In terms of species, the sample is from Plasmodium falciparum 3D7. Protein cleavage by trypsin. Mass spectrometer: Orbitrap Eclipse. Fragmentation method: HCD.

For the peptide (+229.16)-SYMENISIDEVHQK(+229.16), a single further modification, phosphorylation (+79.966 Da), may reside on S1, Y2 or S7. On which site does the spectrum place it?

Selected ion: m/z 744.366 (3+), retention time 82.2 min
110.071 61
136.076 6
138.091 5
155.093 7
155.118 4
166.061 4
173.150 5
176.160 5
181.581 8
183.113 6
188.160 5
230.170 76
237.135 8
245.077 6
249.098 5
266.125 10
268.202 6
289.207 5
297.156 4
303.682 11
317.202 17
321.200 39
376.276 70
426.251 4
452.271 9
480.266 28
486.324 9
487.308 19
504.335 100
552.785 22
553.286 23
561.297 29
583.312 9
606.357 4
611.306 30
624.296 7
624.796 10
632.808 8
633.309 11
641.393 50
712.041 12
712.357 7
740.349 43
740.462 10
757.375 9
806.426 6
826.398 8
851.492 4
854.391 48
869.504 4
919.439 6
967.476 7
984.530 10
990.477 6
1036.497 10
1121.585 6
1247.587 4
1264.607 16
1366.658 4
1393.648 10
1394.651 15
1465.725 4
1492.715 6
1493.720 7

The location is S7: (+229.16)-SYMENIS(+79.97)IDEVHQK(+229.16). A modification at S7 accounts for b3 at 611.306, b4 at 740.349 and b5 at 854.391, whereas one at Y2 does not. Localization to S7 is in line with b3 at 611.306, b4 at 740.349 and b5 at 854.391; localization to S1 is not.

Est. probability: 99%
Assigned peaks:
376.276,y1
504.335,y2
641.393,y3
321.200,y3^2
740.462,y4
869.504,y5
984.530,y6
1264.607,y8
632.808,y8^2
317.202,b1
480.266,b2
611.306,b3
740.349,b4
854.391,b5
967.476,b6
486.324,y2-18
487.308,y2-17
851.492,y5-18
426.251,y5-18^2
1247.587,y8-17
624.296,y8-17^2
1036.497,b7-98
1393.648,b10-98
1492.715,b11-98
289.207,a1
452.271,a2
583.312,a3
712.357,a4
826.398,a5
237.135,internal VH
245.077,internal DE
266.125,internal HQ
110.071,imm. H
136.076,imm. Y
230.170,tag ion
624.796,y8-17^2+i
633.309,y8^2+i
1394.651,b10-98+i
1493.720,b11-98+i